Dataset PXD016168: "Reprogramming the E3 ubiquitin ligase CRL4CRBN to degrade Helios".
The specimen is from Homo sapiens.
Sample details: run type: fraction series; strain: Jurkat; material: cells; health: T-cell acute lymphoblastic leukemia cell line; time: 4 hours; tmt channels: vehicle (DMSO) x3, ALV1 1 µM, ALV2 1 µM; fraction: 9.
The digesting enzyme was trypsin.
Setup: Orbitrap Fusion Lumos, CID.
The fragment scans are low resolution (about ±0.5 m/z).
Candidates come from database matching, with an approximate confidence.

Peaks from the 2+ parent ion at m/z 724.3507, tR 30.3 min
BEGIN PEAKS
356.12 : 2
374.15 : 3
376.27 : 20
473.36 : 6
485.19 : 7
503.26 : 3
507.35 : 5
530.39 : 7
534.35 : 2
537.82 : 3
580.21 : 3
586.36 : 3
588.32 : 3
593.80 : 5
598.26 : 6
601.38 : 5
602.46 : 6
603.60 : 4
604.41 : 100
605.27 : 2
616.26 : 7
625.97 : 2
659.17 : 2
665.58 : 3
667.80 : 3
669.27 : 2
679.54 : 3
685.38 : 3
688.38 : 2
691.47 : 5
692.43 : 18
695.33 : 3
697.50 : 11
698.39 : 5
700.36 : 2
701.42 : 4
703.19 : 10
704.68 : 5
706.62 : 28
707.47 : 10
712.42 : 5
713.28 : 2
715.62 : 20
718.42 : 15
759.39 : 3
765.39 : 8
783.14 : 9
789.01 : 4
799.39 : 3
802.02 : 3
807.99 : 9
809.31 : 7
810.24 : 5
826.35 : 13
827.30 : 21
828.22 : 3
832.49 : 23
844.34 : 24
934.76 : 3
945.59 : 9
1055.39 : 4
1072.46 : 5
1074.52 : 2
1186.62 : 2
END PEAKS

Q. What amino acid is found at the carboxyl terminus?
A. Lysine (K).

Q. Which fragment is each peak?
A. y1 = 376.27; y2 = 507.35; y3 = 604.41; y4 = 718.42; y5 = 832.49; y6 = 945.59; y7 = 1074.52; y7^2+ = 537.82; b3 = 374.15; b4 = 503.26; b5 = 616.26; b7 = 844.34; b9 = 1072.46; y3-H2O = 586.36; y4-NH3 = 701.42; y8-NH3 = 1186.62; b3-H2O = 356.12; b4-H2O = 485.19; b5-H2O = 598.26; b7-H2O = 826.35; b7-NH3 = 827.30; b9-NH3 = 1055.39; a5 = 588.32; p-H2O^2+ = 715.62; y3 M+1 = 605.27; b7-NH3 M+1 = 828.22

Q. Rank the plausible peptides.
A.
1. EDEELNNPMK(+229.16): confident

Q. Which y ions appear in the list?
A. y1, y2, y3, y4, y5, y6 and y7.

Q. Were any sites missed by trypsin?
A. Missed sites: 0.